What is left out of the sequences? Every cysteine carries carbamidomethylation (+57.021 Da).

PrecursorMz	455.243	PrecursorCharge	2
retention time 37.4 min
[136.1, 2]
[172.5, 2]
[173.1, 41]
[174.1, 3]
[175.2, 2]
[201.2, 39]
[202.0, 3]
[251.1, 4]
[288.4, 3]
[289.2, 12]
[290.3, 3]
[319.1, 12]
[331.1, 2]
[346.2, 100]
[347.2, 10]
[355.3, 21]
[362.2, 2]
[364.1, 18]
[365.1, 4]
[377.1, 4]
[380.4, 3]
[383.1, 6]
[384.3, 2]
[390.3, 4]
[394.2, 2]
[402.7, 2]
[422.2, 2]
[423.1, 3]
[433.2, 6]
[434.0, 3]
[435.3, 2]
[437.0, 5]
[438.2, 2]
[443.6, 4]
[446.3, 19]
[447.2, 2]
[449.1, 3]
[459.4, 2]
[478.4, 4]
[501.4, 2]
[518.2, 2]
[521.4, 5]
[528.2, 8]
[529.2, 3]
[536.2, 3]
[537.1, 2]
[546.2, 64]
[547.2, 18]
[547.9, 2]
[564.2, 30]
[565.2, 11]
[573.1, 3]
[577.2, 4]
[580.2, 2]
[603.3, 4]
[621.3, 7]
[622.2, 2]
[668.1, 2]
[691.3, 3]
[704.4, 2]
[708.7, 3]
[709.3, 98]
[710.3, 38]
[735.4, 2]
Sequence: SLYSLGGGR, probability 0.99
Theoretical neutral mass: 908.4716 Da | Share of listed intensity explained: 81% | Cleavages seen: 5 of 8 | Protein match: Keratin, type II cytoskeletal 71 (Krt71, Q9R0H5) | Observed mass: 908.471 Da
Marked peaks:
[136.1, 2] immonium Y
[172.5, 2] n/a
[173.1, 41] a2
[174.1, 3] n/a
[175.2, 2] n/a
[201.2, 39] b2
[202.0, 3] n/a
[251.1, 4] n/a
[288.4, 3] n/a
[289.2, 12] y3
[290.3, 3] n/a
[319.1, 12] n/a
[331.1, 2] n/a
[346.2, 100] y4
[347.2, 10] n/a
[355.3, 21] y7++
[362.2, 2] n/a
[364.1, 18] b3
[365.1, 4] b3 M+1
[377.1, 4] n/a
[380.4, 3] n/a
[383.1, 6] n/a
[384.3, 2] n/a
[390.3, 4] n/a
[394.2, 2] n/a
[402.7, 2] n/a
[422.2, 2] n/a
[423.1, 3] a4
[433.2, 6] b4-H2O
[434.0, 3] b4-H2O M+1
[435.3, 2] n/a
[437.0, 5] n/a
[438.2, 2] n/a
[443.6, 4] n/a
[446.3, 19] p-H2O++
[447.2, 2] n/a
[449.1, 3] n/a
[459.4, 2] n/a
[478.4, 4] n/a
[501.4, 2] n/a
[518.2, 2] n/a
[521.4, 5] n/a
[528.2, 8] y6-H2O
[529.2, 3] n/a
[536.2, 3] n/a
[537.1, 2] n/a
[546.2, 64] y6
[547.2, 18] y6 M+1
[547.9, 2] n/a
[564.2, 30] b5
[565.2, 11] b5 M+1
[573.1, 3] n/a
[577.2, 4] n/a
[580.2, 2] n/a
[603.3, 4] b6-H2O
[621.3, 7] b6
[622.2, 2] b6 M+1
[668.1, 2] n/a
[691.3, 3] y7-H2O
[704.4, 2] n/a
[708.7, 3] n/a
[709.3, 98] y7
[710.3, 38] y7 M+1
[735.4, 2] b8

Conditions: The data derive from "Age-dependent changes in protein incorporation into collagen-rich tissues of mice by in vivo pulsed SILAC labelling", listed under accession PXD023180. Sample source (organism): Mus musculus. Digested with trypsin. Fragmented using CID. The fragment scans are low resolution (about ±0.5 m/z).